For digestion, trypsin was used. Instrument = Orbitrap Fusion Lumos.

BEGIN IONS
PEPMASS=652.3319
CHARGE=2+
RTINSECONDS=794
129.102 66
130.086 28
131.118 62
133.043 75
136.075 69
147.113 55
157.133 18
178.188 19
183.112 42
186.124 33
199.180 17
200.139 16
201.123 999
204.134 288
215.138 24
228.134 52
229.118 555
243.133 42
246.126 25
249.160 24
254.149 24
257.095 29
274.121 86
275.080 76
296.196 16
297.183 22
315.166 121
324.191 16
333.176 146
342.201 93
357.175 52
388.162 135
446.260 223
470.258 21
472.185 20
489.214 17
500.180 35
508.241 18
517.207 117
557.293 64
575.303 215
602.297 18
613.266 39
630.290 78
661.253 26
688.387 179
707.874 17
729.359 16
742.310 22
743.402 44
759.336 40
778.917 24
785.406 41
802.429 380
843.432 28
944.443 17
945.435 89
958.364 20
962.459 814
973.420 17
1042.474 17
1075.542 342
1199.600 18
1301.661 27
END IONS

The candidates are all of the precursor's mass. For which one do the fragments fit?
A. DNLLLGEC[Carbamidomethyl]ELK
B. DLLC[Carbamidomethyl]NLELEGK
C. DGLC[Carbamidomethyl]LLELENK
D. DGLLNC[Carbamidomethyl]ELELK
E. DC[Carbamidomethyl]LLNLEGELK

The answer is B, DLLC[Carbamidomethyl]NLELEGK. Matched b and y ions per candidate: 1 for A, 12 for B, 1 for C, 1 for D and 6 for E.

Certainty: secure, 99%
Peak identities: 129.102 [y1-H2O+] | 130.086 [y1-NH3+] | 133.043 [imm(C(cam))] | 147.113 [y1+] | 186.124 [y2-H2O+] | 200.139 [int. NL-CO] | 201.123 [a2+] | 204.134 [y2+] | 215.138 [int. LE-CO] | 228.134 [int. NL] | 229.118 [b2+] | 243.133 [int. LE] | 246.126 [int. LC[Carbamidomethyl]-CO] | 274.121 [int. LC[Carbamidomethyl]] | 275.080 [int. C[Carbamidomethyl]N] | 315.166 [y3-H2O+] | 324.191 [b3-H2O+] | 333.176 [y3+] | 342.201 [b3+] | 357.175 [int. NLE] | 388.162 [int. LC[Carbamidomethyl]N] | 446.260 [y4+] | 470.258 [int. NLEL] | 517.207 [int. C[Carbamidomethyl]NLE] | 557.293 [y5-H2O+] | 575.303 [y5+] | 688.387 [y6+] | 729.359 [b6+] | 785.406 [y7-NH3+] | 802.429 [y7+] | 944.443 [y8-H2O+] | 945.435 [y8-NH3+] | 962.459 [y8+] | 1075.542 [y9+]